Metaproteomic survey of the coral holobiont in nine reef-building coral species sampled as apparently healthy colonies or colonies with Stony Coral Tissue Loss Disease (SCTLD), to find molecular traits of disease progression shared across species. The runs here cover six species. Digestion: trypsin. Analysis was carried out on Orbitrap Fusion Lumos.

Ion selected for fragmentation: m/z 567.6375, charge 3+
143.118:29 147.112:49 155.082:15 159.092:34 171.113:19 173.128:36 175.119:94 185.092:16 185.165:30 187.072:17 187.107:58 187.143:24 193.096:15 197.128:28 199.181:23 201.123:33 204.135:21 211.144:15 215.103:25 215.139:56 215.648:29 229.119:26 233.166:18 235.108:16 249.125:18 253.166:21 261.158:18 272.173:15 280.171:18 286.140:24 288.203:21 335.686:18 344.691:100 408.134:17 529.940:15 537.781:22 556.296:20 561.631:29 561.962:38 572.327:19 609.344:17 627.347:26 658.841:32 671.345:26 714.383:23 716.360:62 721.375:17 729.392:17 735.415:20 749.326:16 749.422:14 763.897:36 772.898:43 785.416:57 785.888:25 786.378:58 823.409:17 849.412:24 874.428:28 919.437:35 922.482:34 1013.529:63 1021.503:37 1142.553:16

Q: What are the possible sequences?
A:
#1 IRDLESALDEEVRR (prob. 0.99)

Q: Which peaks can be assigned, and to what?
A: 175.119: y1 | 201.123: int. DL-28 | 215.648: y3(2+) | 229.119: int. DL | 253.166: b2-17 | 280.171: y4(2+) | 335.686: y5-18(2+) | 344.691: y5(2+) | 529.940: y13(3+) | 537.781: y9(2+) | 561.631: parent-18(3+) | 561.962: parent-17(3+) | 609.344: b5-18 | 627.347: b5 | 658.841: y11(2+) | 671.345: y5-17 | 714.383: b6 | 716.360: y12(2+) | 763.897: b13(2+) | 785.416: b7 | 785.888: y13-17(2+) | 786.378: y6-17 | 1013.529: b9